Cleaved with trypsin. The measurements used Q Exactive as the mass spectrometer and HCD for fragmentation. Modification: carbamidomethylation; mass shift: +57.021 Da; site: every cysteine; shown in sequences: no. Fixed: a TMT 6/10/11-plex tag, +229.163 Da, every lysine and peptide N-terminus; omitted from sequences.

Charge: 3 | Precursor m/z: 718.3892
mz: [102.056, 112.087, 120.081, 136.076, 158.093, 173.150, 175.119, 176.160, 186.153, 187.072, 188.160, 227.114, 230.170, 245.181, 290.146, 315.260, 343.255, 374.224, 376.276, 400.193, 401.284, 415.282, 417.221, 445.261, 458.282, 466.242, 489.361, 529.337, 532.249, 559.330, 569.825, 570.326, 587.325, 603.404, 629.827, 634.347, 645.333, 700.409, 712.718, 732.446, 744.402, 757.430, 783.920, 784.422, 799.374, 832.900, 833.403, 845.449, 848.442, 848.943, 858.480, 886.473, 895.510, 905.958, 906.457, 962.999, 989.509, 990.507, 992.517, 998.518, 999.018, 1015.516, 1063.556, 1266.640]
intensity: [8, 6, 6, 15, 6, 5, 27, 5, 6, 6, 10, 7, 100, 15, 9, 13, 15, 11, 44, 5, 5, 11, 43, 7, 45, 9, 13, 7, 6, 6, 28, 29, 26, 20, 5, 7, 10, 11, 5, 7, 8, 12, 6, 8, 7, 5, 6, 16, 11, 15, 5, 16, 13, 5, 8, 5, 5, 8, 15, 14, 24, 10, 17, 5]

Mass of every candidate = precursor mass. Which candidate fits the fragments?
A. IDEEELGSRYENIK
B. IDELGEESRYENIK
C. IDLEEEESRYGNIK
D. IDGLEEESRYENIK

Option: B; peptide: IDELGEESRYENIK.

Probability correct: 99%
Fragment assignments: 102.056 [E immonium], 112.087 [R-NH3 immonium], 136.076 [Y immonium], 187.072 [int(GE)], 230.170 [whole tag], 245.181 [y(2)²⁺], 315.260 [a(1)], 343.255 [b(1)], 376.276 [y(1)], 458.282 [b(2)], 489.361 [y(2)], 559.330 [a(3)], 569.825 [y(7)²⁺], 570.326 [y(7)²⁺ M+1], 587.325 [b(3)], 603.404 [y(3)], 629.827 [b(9)²⁺], 634.347 [y(8)²⁺], 700.409 [b(4)], 712.718 [p-NH3³⁺], 732.446 [y(4)], 757.430 [b(5)], 783.920 [y(11)²⁺], 784.422 [y(11)²⁺ M+1], 832.900 [b(12)²⁺], 833.403 [b(12)²⁺ M+1], 848.442 [y(12)²⁺], 848.943 [y(12)²⁺ M+1], 858.480 [a(6)], 886.473 [b(6)], 895.510 [y(5)], 905.958 [y(13)²⁺], 906.457 [y(13)²⁺ M+1], 1015.516 [b(7)]